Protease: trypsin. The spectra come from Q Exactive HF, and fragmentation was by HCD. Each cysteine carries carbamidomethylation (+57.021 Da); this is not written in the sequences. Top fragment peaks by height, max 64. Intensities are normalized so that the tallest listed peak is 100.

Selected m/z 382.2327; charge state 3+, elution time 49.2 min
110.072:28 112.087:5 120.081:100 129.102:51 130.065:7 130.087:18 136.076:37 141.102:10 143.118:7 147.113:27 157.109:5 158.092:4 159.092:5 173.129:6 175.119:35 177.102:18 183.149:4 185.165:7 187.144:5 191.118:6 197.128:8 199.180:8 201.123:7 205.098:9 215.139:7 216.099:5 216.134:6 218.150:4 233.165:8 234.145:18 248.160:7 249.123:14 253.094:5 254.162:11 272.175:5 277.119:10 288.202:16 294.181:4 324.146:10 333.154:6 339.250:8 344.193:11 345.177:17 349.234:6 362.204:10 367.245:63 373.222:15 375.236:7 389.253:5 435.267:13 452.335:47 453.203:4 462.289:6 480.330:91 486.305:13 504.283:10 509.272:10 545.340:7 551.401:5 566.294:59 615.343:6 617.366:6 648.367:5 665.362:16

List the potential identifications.
RPLLVGFQSK
Confidence: 99%
Next best: none

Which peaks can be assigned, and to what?
147.113 -> y(1); 234.145 -> y(2); 362.204 -> y(3); 509.272 -> y(4); 566.294 -> y(5); 665.362 -> y(6); 254.162 -> b(2); 367.245 -> b(3); 480.330 -> b(4); 129.102 -> y(1)-H2O; 130.087 -> y(1)-NH3; 216.134 -> y(2)-H2O; 344.193 -> y(3)-H2O; 345.177 -> y(3)-NH3; 349.234 -> b(3)-H2O; 175.119 -> b(3)-H2O++; 339.250 -> a(3); 452.335 -> a(4); 177.102 -> GF-CO internal; 205.098 -> GF internal; 216.099 -> QS internal; 333.154 -> GFQ internal; 112.087 -> immonium R-NH3; 120.081 -> immonium F